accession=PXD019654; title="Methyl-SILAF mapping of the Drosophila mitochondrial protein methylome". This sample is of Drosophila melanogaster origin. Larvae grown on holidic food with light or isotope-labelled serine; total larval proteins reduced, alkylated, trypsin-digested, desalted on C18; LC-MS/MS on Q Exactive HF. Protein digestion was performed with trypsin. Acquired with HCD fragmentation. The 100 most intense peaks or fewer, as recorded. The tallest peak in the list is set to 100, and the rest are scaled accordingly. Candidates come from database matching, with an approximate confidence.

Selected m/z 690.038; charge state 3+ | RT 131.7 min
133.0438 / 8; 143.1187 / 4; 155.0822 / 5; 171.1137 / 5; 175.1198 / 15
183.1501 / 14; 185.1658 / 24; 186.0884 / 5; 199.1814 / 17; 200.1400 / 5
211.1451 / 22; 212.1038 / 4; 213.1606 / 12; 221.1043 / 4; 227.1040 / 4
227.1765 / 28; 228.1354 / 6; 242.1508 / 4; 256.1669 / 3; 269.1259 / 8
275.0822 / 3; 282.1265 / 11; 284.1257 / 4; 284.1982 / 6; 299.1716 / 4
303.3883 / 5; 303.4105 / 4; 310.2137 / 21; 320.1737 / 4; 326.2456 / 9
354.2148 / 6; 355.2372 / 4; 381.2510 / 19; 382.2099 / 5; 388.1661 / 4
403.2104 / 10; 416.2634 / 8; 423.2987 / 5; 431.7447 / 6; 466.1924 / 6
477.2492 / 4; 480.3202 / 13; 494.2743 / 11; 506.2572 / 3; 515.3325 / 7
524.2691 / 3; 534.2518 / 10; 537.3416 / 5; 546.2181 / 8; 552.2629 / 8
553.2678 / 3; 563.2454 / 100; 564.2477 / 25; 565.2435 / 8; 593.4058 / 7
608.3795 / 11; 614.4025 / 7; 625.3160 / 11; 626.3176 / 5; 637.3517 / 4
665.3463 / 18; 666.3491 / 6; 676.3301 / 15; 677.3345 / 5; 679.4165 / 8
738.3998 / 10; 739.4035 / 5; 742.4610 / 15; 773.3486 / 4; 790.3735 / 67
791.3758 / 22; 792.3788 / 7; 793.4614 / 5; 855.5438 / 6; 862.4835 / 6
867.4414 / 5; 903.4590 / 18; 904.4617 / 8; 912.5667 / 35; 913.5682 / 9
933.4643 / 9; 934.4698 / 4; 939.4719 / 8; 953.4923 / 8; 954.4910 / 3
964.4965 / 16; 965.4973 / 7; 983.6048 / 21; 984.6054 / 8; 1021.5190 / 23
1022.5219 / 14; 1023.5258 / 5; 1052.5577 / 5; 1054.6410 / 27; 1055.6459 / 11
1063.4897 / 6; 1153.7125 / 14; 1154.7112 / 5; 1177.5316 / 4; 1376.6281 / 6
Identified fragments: 133.0438 immonium C(cam), 175.1198 y1, 185.1658 a2, 213.1606 b2, 228.1354 internal AVG, 282.1265 y4^2+, 284.1982 internal LVA, 299.1716 internal AVGA, 310.2137 b3, 381.2510 internal PLVA, 388.1661 internal NC(cam)I, 423.2987 b4, 466.1924 y3, 480.3202 internal PLVAV, 537.3416 internal PLVAVG, 546.2181 y4-17, 563.2454 y4, 564.2477 y4 M+1, 593.4058 b6, 676.3301 y5, 677.3345 y5 M+1, 773.3486 y6-17, 790.3735 y6, 791.3758 y6 M+1, 792.3788 y6 M+2, 903.4590 y7, 904.4617 y7 M+1, 1063.4897 y8, 1177.5316 y9, 1376.6281 y12
Match: LVPLVAVGAANC(cam)INIPC(cam)MR (prob. 99%)
PTMs: carbamidomethylation on C12 and carbamidomethylation on C17; Elemental formula: C89H154N26O24S3; Monoisotopic mass: 2067.0791 Da; Matched intensity: 43%; Source protein: Sideroflexin-1-3 (Sfxn1-3, Q9VN13); Measured neutral mass: 2067.092 Da; Order taken from the database: L1-V2, V5-A6, G8-A10, C17-M18
Probably co-isolated: LLVAAGLQVVGLAR, 2+, precursor 690.44. Ions: 227.1765 b2, 326.2456 b3, 416.2634 y4, 515.3325 y5, 614.4025 y6, 742.4610 y7, 855.5438 y8, 912.5667 y9, 983.6048 y10, 1054.6410 y11, 1153.7125 y12